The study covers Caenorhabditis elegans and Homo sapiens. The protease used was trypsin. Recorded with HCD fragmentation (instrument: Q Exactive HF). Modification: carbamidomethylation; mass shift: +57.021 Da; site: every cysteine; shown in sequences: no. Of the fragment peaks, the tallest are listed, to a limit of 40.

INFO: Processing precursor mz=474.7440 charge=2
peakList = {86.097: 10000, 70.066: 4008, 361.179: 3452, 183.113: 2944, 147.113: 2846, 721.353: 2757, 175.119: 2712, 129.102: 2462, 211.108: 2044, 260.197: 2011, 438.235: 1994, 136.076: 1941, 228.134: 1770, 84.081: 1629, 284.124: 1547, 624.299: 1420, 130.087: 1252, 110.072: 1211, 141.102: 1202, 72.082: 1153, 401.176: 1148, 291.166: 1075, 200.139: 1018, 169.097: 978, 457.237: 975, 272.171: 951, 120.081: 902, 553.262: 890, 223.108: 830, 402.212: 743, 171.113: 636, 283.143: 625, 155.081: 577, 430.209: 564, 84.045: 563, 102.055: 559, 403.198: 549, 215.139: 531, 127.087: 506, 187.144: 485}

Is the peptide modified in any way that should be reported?
No, there is none to report.

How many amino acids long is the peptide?
Length: 9 residues.

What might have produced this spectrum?
1) LNPADFGSK | firm, 99%

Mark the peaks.
147.11 (y1+), 291.17 (y3+), 438.24 (y4+), 553.26 (y5+), 624.30 (y6+), 721.35 (y7+), 361.18 (y7++), 228.13 (b2+), 129.10 (y1-H2O+), 130.09 (y1-NH3+), 211.11 (b2-NH3+), 200.14 (a2+), 141.10 (int PA-CO), 169.10 (int PA), 283.14 (int NPA), 284.12 (int PAD), 70.07 (Imm-P), 84.08 (Imm-K-NH3), 86.10 (Imm-L/I), 120.08 (Imm-F)

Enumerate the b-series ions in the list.
b2.

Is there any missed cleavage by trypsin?
Zero missed sites.